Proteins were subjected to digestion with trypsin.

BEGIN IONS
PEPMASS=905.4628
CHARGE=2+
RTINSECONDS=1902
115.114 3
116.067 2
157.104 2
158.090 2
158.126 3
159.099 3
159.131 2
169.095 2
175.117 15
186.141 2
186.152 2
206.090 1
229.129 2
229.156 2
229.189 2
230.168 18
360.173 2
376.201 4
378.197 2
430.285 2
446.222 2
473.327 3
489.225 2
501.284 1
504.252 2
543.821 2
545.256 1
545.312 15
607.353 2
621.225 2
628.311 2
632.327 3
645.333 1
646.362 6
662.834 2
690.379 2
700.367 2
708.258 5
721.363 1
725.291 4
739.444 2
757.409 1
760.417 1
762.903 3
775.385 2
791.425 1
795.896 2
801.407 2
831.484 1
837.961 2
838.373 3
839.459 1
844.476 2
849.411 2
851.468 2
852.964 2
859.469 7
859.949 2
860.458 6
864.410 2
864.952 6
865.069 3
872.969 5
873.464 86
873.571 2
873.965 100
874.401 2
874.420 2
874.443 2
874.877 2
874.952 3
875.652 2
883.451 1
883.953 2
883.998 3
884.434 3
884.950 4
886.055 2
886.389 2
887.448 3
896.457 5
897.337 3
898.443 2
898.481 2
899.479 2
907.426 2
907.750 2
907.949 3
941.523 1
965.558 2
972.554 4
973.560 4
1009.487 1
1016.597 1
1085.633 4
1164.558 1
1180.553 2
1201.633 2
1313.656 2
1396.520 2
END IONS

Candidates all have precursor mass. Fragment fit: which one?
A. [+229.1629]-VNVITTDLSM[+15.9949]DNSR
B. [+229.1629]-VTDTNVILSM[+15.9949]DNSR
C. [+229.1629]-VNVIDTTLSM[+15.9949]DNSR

Chosen: B ([+229.1629]-VTDTNVILSM[+15.9949]DNSR). b and y ions matched in the spectrum: 6 for A, 12 for B and 6 for C.

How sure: very strong, 99%
Fragment matches:
precursor-CH4SO²⁺ iso1 873.965
precursor-CH4SO²⁺ 873.464
cleaved tag 230.168
y1 175.117
b3 545.312
b6 859.469
b4 646.362
y6-NH3 708.258
precursor-H2O²⁺ 896.457
b7 iso1 973.560
b8 1085.633
b7 972.554
y3 376.201
y6 725.291
y7 838.373
y1-NH3 158.090
y5-NH3 621.225
b2 430.285
y10 1164.558
b5 760.417